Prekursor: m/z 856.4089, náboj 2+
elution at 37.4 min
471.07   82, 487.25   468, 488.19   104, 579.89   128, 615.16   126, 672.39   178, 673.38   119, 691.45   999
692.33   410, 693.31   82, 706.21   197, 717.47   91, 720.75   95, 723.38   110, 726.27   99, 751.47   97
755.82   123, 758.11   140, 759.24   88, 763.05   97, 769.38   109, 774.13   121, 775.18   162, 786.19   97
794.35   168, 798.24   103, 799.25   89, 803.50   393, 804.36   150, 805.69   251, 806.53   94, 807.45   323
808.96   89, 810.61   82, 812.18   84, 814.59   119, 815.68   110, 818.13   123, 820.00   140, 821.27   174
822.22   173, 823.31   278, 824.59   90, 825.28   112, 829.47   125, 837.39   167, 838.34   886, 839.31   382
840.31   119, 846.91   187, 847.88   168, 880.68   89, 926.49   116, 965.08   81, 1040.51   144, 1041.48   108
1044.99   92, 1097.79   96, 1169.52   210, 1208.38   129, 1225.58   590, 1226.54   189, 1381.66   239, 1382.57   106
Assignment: ALADTAENPVDGAPENK
Confidence in the match: 0.90
Mods: none
Chemical formula: C71H114N20O29
Precursor error: -1.6 ppm
Explained intensity: 20%
Bonds covered: 5 of 16
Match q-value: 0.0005
Residues the ladder does not order: A1-A6, V10-A13, P14-K17
Annotated peaks: 487.25 -> y4+, 488.19 -> y4+ isotope, 672.39 -> b7+, 769.38 -> b8-NH3+, 829.47 -> y8+, 926.49 -> y9+, 1040.51 -> y10+, 1041.48 -> y10+ isotope, 1169.52 -> y11+, 1225.58 -> b13+, 1226.54 -> b13+ isotope

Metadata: The enzyme used for digestion was trypsin. MS2 fragmentation method: CID. The fragment scans are low resolution (about ±0.5 m/z).